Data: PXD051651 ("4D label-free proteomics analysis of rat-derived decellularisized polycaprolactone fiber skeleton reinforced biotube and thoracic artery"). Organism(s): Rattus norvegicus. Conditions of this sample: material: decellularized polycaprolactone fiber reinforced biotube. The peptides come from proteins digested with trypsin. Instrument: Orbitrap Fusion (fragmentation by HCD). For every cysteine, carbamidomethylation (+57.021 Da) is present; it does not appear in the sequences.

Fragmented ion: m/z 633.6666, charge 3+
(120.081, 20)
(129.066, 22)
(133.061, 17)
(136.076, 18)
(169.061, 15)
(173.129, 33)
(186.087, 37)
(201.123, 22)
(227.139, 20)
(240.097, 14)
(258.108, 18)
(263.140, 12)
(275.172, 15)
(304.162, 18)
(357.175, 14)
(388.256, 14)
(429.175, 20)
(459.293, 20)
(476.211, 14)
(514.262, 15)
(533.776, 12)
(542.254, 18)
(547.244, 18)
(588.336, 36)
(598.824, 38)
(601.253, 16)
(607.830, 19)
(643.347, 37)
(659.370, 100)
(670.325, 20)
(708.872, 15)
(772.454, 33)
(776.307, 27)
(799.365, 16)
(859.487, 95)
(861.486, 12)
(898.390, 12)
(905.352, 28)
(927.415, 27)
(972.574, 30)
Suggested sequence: GQQDIQEQLSLAEALQK (0.99)
Modifications: none
Calculated mass: 1897.9745 Da
Error: +1.8 ppm
Intensity explained: 62%
Bond coverage: 13 of 16
Neutral mass: 1897.978 Da
Order taken from the database: G1-Q2, Q3-D4, Q16-K17
Fragment matches:
(120.081, 20) (?)
(129.066, 22) (?)
(133.061, 17) (?)
(136.076, 18) (?)
(169.061, 15) (b(2)-17)
(173.129, 33) (int. LS-28)
(186.087, 37) (b(2))
(201.123, 22) (int. LS)
(227.139, 20) (?)
(240.097, 14) (int. QE-18)
(258.108, 18) (int. QE)
(263.140, 12) (?)
(275.172, 15) (y(2))
(304.162, 18) (?)
(357.175, 14) (int. QDI)
(388.256, 14) (y(3))
(429.175, 20) (b(4))
(459.293, 20) (y(4))
(476.211, 14) (?)
(514.262, 15) (a(5))
(533.776, 12) (?)
(542.254, 18) (b(5))
(547.244, 18) (?)
(588.336, 36) (y(5))
(598.824, 38) (?)
(601.253, 16) (?)
(607.830, 19) (?)
(643.347, 37) (?)
(659.370, 100) (y(6))
(670.325, 20) (b(6))
(708.872, 15) (?)
(772.454, 33) (y(7))
(776.307, 27) (?)
(799.365, 16) (b(7))
(859.487, 95) (y(8))
(861.486, 12) (?)
(898.390, 12) (?)
(905.352, 28) (?)
(927.415, 27) (b(8))
(972.574, 30) (y(9))